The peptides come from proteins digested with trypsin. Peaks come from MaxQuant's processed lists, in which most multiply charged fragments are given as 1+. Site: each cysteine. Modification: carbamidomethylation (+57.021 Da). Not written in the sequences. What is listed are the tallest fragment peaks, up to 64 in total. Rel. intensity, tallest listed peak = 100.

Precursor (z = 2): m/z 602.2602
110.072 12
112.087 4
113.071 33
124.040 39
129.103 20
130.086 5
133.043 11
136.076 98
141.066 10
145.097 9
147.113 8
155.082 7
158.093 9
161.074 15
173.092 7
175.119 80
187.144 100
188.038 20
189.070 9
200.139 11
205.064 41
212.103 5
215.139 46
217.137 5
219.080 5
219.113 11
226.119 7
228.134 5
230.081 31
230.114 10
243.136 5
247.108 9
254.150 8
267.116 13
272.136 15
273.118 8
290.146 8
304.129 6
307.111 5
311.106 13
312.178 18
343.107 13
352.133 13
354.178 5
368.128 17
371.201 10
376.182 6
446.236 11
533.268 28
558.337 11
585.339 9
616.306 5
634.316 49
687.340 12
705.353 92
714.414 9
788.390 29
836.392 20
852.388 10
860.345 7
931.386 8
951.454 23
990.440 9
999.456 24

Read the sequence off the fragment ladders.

The precursor at m/z 602.2602, charge 2+, has a neutral mass of 1202.506 Da.

The y ladder begins at 19.018 (water plus a proton) and is read from the C-terminus:
y1 175.119: +156.101 = R
y2 290.146: +115.027 = D
y(n) 446.236: +156.090 = a gap that may be R, or G + V (this step gives no order)
y(n) 533.268: +87.032 = S
y(n) 634.316: +101.048 = T
y(n) 705.353: +71.037 = A
y(n) 836.392: +131.039 = M
y(n) 999.456: +163.064 = Y
Interval from the last y ion to the full peptide (MH+): 204.06 = a gap that may be G + M(+15.99) (this step gives no order)

b series (read from the N-terminus; start 1.007, a proton):
b2 205.064: +204.057 = a gap that may be G + M(+15.99) (this step gives no order)
b3 368.128: +163.064 = Y

From these steps alone: [204.057 Da]YMATS[156.090 Da]DR.

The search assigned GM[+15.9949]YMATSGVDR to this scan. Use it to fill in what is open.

Gap 204.057 -> GM[+15.9949] (204.057)
Gap 156.090 -> GV (156.090)
Whole peptide: calculated 1202.506 Da, measured 1202.506.

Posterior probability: 0.99
Annotated peaks: Y immonium (136.076), y7 (705.353), y1 (175.119), y6 (634.316), b2 (205.064), y5 (533.268), y9 (999.456), y8 (836.392), b3 (368.128), y2-H2O (272.136), internal M[+15.9949]Y (311.106), y7-H2O (687.340), y4 (446.236), y3-H2O (371.201), b2-CH4SO (141.066), y1-NH3 (158.093), internal AT-CO (145.097), y2-NH3 (273.118), y2 (290.146), internal AT-H2O (155.082), internal AT (173.092), b3-CH4SO (304.129), y6-H2O (616.306), R-NH3 immonium (112.087)